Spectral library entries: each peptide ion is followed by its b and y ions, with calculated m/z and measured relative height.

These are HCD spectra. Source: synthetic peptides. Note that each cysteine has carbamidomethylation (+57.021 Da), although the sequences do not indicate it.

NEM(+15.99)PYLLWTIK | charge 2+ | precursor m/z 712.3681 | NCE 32
1033.608 [1.000] <y(8)>
244.093 [0.430] <b(2)>
391.128 [0.320] <b(3)>
547.324 [0.300] <y(4)>
660.408 [0.230] <y(5)>
773.492 [0.200] <y(6)>
361.245 [0.170] <y(3)>
517.308 [0.170] <y(8)^2>
936.555 [0.140] <y(7)>
147.113 [0.130] <y(1)>
260.197 [0.100] <y(2)>
590.825 [0.080] <y(9)^2>
1180.643 [0.080] <y(9)>
651.244 [0.010] <b(5)>
764.328 [0.010] <b(6)>
877.412 [0.010] <b(7)>

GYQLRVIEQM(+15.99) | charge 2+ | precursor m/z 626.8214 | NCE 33
166.053 [1.000] <y(1)>
959.531 [0.730] <b(8)>
830.488 [0.580] <b(7)>
618.336 [0.310] <b(5)>
1087.589 [0.310] <b(9)>
717.404 [0.240] <b(6)>
294.112 [0.190] <y(2)>
221.092 [0.170] <b(2)>
349.151 [0.160] <b(3)>
904.492 [0.140] <y(7)>
791.408 [0.110] <y(6)>
1032.551 [0.110] <y(8)>
423.154 [0.050] <y(3)>
462.235 [0.020] <b(4)>
536.238 [0.020] <y(4)>

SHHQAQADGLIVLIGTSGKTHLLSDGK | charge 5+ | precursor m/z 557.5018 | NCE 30
650.846 [1.000] <y(13)^2>
523.244 [0.920] <b(10)^2>
579.786 [0.770] <b(11)^2>
707.388 [0.560] <y(14)^2>
629.320 [0.520] <b(12)^2>
466.702 [0.380] <b(9)^2>
204.134 [0.250] <y(2)>
763.930 [0.230] <y(15)^2>
1045.481 [0.200] <b(10)>
622.336 [0.170] <y(12)^2>
147.113 [0.160] <y(1)>
406.193 [0.150] <y(4)>
519.277 [0.150] <y(5)>
571.812 [0.150] <y(11)^2>
870.468 [0.150] <y(8)>
685.862 [0.100] <b(13)^2>
932.397 [0.100] <b(9)>
345.159 [0.090] <b(6)^2>
632.361 [0.090] <y(6)>
813.465 [0.090] <y(16)^2>
769.420 [0.080] <y(7)>
319.161 [0.070] <y(3)>
438.191 [0.070] <b(8)^2>
528.296 [0.070] <y(10)^2>
471.928 [0.060] <y(14)^3>
765.429 [0.050] <y(23)^3>
225.098 [0.030] <b(2)>
561.253 [0.030] <b(5)>
1158.565 [0.030] <b(11)>
245.611 [0.020] <b(4)^2>
281.130 [0.020] <b(5)^2>
362.157 [0.020] <b(3)>
380.678 [0.020] <b(7)^2>
490.216 [0.020] <b(4)>
675.384 [0.020] <y(20)^3>
1055.584 [0.020] <y(10)>
1142.616 [0.020] <y(11)>

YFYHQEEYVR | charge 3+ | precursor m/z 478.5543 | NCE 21
562.262 [1.000] <y(8)^2>
635.796 [0.540] <y(9)^2>
480.730 [0.140] <y(7)^2>
311.139 [0.110] <b(2)>
437.251 [0.060] <y(3)>
823.394 [0.060] <y(6)>
566.293 [0.040] <y(4)>
695.336 [0.030] <y(5)>
175.119 [0.020] <y(1)>
274.187 [0.020] <y(2)>
412.201 [0.020] <y(6)^2>
434.685 [0.020] <b(6)^2>
499.206 [0.020] <b(7)^2>
370.164 [0.010] <b(5)^2>
611.261 [0.010] <b(4)>

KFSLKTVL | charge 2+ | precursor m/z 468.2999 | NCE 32
604.382 [1.000] <b(5)>
476.287 [0.823] <b(4)>
460.313 [0.706] <y(4)>
132.102 [0.647] <y(1)>
660.429 [0.647] <y(6)>
807.497 [0.647] <y(7)>
231.170 [0.529] <y(2)>
705.429 [0.412] <b(6)>
276.171 [0.353] <b(2)>
402.753 [0.294] <b(7)^2>
353.218 [0.235] <b(6)^2>
573.397 [0.235] <y(5)>
804.498 [0.235] <b(7)>
363.203 [0.118] <b(3)>
332.218 [0.059] <y(3)>

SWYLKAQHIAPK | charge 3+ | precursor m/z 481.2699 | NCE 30
584.846 [1.000] <y(10)^2>
244.166 [0.690] <y(2)>
274.119 [0.650] <b(2)>
446.772 [0.530] <y(8)^2>
764.441 [0.400] <y(7)>
503.314 [0.340] <y(9)^2>
315.203 [0.270] <y(3)>
892.536 [0.260] <y(8)>
147.113 [0.170] <y(1)>
428.287 [0.100] <y(4)>
565.346 [0.100] <y(5)>
677.885 [0.080] <y(11)^2>
693.404 [0.080] <y(6)>
283.176 [0.070] <y(5)^2>
507.761 [0.070] <b(8)^2>
437.182 [0.060] <b(3)>
599.822 [0.050] <b(10)^2>
382.724 [0.040] <y(7)^2>
648.348 [0.020] <b(11)^2>
749.398 [0.020] <b(6)>
877.457 [0.020] <b(7)>
1005.620 [0.020] <y(9)>
1014.516 [0.020] <b(8)>

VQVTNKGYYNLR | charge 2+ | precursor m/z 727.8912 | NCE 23
727.410 [1.000] <b(7)>
785.394 [0.670] <y(6)>
228.134 [0.620] <b(2)>
614.328 [0.520] <y(10)^2>
1128.580 [0.430] <y(9)>
1227.648 [0.360] <y(10)>
678.357 [0.240] <y(11)^2>
1027.532 [0.240] <y(8)>
564.793 [0.210] <y(9)^2>
327.203 [0.190] <b(3)>
913.489 [0.170] <y(7)>
565.309 [0.130] <y(4)>
428.250 [0.120] <b(4)>
670.388 [0.070] <b(6)>
175.119 [0.030] <y(1)>
288.203 [0.030] <y(2)>
402.246 [0.030] <y(3)>
542.293 [0.030] <b(5)>
890.473 [0.030] <b(8)>

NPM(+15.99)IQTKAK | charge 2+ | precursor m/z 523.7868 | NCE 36
466.765 [1.000] <y(8)^2>
688.435 [0.470] <y(6)>
218.150 [0.300] <y(2)>
147.113 [0.280] <y(1)>
575.351 [0.240] <y(5)>
447.293 [0.210] <y(4)>
212.103 [0.180] <b(2)>
835.471 [0.170] <y(7)>
359.138 [0.120] <b(3)>
418.239 [0.100] <y(7)^2>
346.245 [0.080] <y(3)>
472.222 [0.070] <b(4)>
932.523 [0.050] <y(8)>
600.281 [0.010] <b(5)>

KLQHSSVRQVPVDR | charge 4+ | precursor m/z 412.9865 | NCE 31
571.817 [1.000] <y(10)^2>
486.267 [0.890] <y(4)>
640.347 [0.630] <y(11)^2>
175.119 [0.530] <y(1)>
528.301 [0.460] <y(9)^2>
389.214 [0.270] <y(3)>
243.637 [0.240] <y(4)^2>
427.234 [0.240] <y(11)^3>
290.146 [0.170] <y(2)>
507.615 [0.150] <y(13)^3>
484.785 [0.130] <y(8)^2>
532.802 [0.100] <b(9)^2>
582.336 [0.090] <b(10)^2>
468.772 [0.080] <b(8)^2>
704.376 [0.080] <y(12)^2>
585.336 [0.060] <y(5)>
713.394 [0.060] <y(6)>
254.156 [0.050] <b(4)^2>
370.245 [0.050] <b(3)>
507.304 [0.050] <b(4)>
435.251 [0.040] <y(7)^2>
355.537 [0.030] <b(9)^3>